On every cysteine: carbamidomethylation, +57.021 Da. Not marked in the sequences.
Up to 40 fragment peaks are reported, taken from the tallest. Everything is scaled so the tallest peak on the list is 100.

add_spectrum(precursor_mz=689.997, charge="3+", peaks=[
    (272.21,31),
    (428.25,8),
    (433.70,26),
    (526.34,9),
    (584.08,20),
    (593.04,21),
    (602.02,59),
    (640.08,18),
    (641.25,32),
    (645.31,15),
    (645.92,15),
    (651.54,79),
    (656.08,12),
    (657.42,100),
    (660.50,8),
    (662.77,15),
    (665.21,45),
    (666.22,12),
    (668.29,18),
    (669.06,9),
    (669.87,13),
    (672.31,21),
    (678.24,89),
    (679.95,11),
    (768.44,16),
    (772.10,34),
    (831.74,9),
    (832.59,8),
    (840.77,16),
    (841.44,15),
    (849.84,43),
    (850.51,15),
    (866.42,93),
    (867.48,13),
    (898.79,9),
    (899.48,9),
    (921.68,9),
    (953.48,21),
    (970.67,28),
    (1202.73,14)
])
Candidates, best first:
#1 KPEKPLFSSTSPQDSS(+79.97)PR [85%]
Molecular formula: C86H139N24O33P
Calculated monoisotopic mass: 2066.9674 Da
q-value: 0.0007
Measured neutral mass: 2066.969 Da
Stretches of unproven order: P2-T10, P12-Q13, S15-S16, P17-R18
Peak annotations: y2 272.21, y4 526.34, y5 641.25, y7 866.42, y7 2+ 433.70, y8 953.48, y17 2+ 970.67, b11 1202.73, b11 2+ 602.02, b14 2+ 772.10, y7-H3PO4 768.44, y17-H3PO4 2+ 921.68, b11-H2O 2+ 593.04, b16-H3PO4 2+ 849.84, b17-H3PO4 2+ or b16 2+ 898.79, precursor-H3PO4 3+ 657.42, y7 isotope 867.48

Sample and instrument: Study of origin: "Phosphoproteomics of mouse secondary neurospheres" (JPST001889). The sample material stems from Mus musculus. Sample details: material: secondary neurospheres (neural stem cells). The peptides come from proteins digested with trypsin. The instrument in this experiment was LTQ Orbitrap. Fragment tolerance: 0.5 m/z.